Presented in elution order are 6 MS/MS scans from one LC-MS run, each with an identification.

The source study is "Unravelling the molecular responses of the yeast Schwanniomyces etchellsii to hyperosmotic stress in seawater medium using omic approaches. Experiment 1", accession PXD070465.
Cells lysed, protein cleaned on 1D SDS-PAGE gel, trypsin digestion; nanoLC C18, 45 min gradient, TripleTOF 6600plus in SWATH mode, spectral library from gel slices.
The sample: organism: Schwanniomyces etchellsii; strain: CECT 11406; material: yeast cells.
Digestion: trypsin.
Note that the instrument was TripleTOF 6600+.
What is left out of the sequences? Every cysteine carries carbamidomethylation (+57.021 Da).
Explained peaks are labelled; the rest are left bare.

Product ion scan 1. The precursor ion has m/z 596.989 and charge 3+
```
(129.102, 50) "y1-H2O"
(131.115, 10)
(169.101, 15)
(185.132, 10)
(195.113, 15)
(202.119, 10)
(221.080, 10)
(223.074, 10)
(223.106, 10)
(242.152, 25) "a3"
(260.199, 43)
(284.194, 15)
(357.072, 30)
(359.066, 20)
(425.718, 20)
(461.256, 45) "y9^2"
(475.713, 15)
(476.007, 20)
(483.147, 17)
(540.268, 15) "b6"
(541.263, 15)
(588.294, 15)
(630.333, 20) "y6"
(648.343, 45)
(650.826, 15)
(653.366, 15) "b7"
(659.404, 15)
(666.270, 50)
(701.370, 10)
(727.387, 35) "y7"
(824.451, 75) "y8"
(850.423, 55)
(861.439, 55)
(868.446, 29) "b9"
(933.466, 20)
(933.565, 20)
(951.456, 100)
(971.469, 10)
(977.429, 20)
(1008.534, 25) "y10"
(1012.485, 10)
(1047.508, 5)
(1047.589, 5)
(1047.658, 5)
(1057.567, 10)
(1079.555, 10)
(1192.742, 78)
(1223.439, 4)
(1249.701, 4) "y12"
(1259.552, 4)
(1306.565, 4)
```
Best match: APTAAQLQSPPPPPSTTK [90%]
Formula: C79H129N21O26
Bond coverage: 7 of 17
Neutral mass: 1787.945 Da

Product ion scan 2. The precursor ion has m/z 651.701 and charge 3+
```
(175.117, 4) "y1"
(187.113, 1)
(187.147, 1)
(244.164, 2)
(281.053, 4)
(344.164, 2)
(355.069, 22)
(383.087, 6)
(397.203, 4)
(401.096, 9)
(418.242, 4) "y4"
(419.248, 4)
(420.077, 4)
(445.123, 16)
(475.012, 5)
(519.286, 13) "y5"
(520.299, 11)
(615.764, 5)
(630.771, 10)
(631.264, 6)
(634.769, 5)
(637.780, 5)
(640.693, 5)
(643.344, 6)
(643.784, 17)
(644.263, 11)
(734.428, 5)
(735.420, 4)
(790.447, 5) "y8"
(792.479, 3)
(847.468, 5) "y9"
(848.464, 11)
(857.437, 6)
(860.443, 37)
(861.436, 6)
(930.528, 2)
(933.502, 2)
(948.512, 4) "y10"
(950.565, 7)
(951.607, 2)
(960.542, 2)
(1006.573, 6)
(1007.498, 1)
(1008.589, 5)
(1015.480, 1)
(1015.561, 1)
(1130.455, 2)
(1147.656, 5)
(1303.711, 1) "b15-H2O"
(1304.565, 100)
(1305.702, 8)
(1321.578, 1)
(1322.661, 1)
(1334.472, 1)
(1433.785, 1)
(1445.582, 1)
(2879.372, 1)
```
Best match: GKVTHLIAGAGTGGTITGVSR [90%]
Formula: C83H145N27O27
Bond coverage: 6 of 20
Neutral mass: 1952.081 Da

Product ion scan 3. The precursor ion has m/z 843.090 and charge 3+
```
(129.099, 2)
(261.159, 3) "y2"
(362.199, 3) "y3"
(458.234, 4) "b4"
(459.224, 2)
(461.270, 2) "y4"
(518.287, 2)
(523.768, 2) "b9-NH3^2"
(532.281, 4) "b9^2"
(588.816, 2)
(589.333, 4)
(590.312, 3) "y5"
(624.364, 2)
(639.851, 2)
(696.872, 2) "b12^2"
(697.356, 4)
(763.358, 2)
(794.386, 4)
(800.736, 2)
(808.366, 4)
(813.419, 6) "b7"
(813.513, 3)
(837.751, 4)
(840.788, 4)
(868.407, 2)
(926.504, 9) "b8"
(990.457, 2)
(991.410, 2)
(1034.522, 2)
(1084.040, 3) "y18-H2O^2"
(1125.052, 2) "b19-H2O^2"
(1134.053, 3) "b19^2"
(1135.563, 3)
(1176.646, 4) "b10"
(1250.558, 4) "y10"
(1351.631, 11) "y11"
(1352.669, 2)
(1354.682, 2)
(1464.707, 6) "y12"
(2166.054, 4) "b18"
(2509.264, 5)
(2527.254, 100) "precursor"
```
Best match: SRVDQLNLHLTDEQCKEVTNK [99%]
Formula: C104H175N33O38S
Bond coverage: 11 of 20
Neutral mass: 2526.248 Da

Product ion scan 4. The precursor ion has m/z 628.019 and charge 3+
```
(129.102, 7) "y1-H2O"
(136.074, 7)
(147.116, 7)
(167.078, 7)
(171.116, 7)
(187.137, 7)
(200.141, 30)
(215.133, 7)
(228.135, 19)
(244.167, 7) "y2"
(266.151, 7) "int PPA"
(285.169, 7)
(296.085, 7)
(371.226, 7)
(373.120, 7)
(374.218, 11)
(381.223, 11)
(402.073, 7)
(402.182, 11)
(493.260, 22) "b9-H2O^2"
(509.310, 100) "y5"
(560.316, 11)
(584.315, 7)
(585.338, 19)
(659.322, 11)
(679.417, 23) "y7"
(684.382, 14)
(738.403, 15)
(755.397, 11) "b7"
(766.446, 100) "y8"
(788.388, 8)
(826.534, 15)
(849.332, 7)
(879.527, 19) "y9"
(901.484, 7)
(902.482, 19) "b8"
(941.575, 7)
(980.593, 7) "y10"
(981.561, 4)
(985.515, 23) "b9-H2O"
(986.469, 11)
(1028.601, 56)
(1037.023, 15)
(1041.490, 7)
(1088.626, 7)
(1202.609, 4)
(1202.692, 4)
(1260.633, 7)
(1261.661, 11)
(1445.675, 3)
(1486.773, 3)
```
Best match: DNKLIGNFTLSGIPPAPK [90%]
Formula: C86H140N22O25
Bond coverage: 7 of 17
Neutral mass: 1881.035 Da

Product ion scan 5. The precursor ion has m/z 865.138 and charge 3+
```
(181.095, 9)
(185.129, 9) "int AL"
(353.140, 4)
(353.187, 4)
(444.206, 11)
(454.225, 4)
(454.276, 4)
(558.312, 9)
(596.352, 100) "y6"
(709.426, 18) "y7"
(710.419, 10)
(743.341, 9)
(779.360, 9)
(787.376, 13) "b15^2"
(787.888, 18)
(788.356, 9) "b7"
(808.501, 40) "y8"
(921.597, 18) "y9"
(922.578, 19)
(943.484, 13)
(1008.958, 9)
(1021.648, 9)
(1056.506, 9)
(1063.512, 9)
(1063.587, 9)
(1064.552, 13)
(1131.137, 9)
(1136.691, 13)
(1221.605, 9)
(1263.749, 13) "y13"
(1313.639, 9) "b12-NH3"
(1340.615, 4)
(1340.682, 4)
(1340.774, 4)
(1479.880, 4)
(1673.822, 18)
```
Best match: GYNPENLKEALTGADVIVIPAGVPR [90%]
Formula: C116H189N31O36
Bond coverage: 7 of 24
Neutral mass: 2592.392 Da

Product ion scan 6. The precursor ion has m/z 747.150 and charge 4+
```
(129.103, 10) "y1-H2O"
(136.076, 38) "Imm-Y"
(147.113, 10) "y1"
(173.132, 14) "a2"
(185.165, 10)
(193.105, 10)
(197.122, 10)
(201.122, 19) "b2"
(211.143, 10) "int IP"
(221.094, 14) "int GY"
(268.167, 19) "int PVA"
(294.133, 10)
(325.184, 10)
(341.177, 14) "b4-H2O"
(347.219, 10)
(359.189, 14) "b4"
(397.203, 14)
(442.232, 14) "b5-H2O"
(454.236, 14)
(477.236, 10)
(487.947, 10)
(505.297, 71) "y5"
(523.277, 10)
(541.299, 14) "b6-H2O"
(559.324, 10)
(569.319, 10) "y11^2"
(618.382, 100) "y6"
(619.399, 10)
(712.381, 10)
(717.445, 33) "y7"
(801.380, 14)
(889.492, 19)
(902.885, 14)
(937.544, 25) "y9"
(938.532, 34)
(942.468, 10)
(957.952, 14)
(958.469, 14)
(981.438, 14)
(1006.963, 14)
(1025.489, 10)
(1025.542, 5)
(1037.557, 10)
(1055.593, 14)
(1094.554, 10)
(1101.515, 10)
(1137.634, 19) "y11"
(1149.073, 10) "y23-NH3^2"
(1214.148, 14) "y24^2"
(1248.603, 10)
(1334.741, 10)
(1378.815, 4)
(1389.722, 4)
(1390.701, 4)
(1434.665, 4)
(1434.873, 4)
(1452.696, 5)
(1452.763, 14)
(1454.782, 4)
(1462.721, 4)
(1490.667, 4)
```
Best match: SLTGTVIDSGDGVTHVIPVAEGYVIGTSIK [90%]
Formula: C132H217N33O45
Bond coverage: 9 of 29
Neutral mass: 2984.571 Da